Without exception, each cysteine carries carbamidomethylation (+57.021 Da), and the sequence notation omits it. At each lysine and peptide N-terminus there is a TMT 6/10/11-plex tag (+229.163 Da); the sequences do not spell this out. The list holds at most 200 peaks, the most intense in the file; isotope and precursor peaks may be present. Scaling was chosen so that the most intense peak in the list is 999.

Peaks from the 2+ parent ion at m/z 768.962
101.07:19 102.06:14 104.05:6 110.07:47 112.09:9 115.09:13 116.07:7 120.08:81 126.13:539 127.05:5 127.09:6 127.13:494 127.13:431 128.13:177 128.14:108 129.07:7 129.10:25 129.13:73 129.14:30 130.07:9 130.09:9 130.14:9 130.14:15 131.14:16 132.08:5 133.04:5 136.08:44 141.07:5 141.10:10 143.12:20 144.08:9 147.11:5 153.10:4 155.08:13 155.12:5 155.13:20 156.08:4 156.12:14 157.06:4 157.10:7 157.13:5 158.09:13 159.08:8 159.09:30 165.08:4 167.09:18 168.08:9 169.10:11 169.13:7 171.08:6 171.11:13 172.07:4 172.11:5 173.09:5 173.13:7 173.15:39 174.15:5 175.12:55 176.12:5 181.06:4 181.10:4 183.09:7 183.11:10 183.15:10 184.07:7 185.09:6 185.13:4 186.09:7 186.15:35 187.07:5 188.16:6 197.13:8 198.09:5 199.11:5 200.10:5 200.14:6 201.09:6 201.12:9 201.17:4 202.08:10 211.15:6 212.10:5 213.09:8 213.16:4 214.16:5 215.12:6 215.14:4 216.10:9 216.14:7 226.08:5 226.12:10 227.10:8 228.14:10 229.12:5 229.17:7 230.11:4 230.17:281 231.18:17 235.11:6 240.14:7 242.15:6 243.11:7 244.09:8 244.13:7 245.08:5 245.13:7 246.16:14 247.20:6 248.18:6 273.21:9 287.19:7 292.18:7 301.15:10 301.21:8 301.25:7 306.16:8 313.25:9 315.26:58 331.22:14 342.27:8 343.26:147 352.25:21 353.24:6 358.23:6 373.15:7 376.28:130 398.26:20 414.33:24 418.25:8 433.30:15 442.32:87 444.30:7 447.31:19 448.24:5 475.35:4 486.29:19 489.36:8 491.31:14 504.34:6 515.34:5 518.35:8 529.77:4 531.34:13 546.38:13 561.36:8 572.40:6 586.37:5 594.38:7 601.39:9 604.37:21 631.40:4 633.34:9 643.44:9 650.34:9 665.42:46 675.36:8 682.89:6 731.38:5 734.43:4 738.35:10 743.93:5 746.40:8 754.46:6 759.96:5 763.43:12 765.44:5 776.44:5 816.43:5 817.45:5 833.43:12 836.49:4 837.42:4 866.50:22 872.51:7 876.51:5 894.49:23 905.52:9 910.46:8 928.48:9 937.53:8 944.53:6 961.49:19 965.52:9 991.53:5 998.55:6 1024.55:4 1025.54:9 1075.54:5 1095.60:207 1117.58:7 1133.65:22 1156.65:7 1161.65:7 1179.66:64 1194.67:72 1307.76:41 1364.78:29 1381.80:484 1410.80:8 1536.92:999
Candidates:
1) LVPGFEAPVK and a sodium ion in place of a proton (+21.982 Da), position not fixed by the fragments (low, 40%)
Neutral mass: 1535.909 Da
Assigned peaks:
mz,ion
120.08,immonium F
126.13,tag reporter
127.13,tag reporter
127.13,tag reporter
128.13,tag reporter
128.14,tag reporter
129.13,tag reporter
129.14,tag reporter
130.14,tag reporter
130.14,tag reporter
131.14,tag reporter
230.17,cleaved tag
231.18,cleaved tag 13C
315.26,a1
343.26,b1
376.28,y1
414.33,a2
442.32,b2
475.35,y2
572.40,y3
643.44,y4
759.96,parent-18^2
866.50,a6
894.49,b6
965.52,b7
998.55,y7
1095.60,y8
1133.65,a9
1161.65,b9
1194.67,y9
1536.92,parent

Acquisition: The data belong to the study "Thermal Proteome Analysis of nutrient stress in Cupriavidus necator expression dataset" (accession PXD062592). The analysed material came from Cupriavidus necator H16. The sample: strain: H16; material: cells. The peptides result from digestion with trypsin. Instrument | Q Exactive. Peaks come from MaxQuant's processed lists, in which most multiply charged fragments are given as 1+.